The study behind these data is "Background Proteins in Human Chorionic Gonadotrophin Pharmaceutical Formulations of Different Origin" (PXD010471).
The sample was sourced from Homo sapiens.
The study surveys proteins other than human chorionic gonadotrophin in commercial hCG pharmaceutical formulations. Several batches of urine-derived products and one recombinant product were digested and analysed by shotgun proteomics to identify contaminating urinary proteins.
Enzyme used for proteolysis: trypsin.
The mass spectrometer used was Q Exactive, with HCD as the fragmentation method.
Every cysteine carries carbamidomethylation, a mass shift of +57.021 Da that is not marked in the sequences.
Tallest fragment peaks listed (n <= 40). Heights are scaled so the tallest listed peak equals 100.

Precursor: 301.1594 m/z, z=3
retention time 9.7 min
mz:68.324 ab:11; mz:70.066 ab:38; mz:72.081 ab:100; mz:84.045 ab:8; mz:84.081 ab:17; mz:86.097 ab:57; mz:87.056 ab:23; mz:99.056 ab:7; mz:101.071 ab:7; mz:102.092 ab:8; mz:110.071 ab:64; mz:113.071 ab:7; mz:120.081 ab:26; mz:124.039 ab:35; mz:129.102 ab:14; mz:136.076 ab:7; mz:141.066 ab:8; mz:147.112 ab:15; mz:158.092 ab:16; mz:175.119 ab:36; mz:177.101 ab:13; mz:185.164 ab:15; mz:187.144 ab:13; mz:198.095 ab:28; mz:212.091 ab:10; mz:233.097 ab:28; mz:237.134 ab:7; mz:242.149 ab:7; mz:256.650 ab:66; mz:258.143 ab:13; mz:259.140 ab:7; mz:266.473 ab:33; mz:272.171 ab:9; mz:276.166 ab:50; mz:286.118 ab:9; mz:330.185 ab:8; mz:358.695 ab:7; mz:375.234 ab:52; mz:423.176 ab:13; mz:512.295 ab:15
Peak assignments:
175.12 → y(1)
276.17 → y(2)
375.23 → y(3)
512.30 → y(4)
256.65 → y(4)^2
330.19 → y(5)^2
358.70 → y(6)^2
259.14 → y(2)-NH3
87.06 → a(1)
158.09 → a(2)
237.13 → int HV
72.08 → Imm-V
110.07 → Imm-H
120.08 → Imm-F
Candidate: NAGFHVTR 99%
Modified residues: none
Error: -0.3 ppm
Cleavages seen: 6 of 7
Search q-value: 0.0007
From protein: Fibrillin-1 (FBN1, P35555)
Location: 558-565
Cleavage: one end was not made by the enzyme
Stretches of unproven order: N1-A2